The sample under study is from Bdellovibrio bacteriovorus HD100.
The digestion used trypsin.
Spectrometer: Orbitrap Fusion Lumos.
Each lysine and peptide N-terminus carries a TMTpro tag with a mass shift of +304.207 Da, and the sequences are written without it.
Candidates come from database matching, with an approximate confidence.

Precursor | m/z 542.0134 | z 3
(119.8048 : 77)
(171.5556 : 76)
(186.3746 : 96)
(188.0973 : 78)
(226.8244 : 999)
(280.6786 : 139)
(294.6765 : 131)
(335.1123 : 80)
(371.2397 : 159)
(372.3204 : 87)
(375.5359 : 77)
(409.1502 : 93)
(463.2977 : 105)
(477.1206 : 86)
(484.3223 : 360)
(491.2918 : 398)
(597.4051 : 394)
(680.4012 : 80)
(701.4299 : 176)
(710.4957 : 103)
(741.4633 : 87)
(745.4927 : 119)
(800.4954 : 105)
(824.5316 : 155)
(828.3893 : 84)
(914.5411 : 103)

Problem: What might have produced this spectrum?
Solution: WPLVNLLIVPR, probability 0.99

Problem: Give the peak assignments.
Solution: b_1+ 491.2918, y_5+ 597.4051, y_4+ 484.3223, b_3+ 701.4299, y_3+ 371.2397, y_7+ 824.5316, b_4+ 800.4954, a_1+ 463.2977, y_6+ 710.4957, b_5+ 914.5411

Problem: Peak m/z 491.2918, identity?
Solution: At m/z 491.2918 the ion is b_1+, which denotes the first residue (W), charge 1+.

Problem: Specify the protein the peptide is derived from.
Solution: Ferrochelatase (hemH, Q6MHT3), residues 44 to 54.

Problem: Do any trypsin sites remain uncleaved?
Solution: No missed sites.

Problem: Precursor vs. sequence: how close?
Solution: Calculated m/z: 542.0138; error: -0.8 ppm.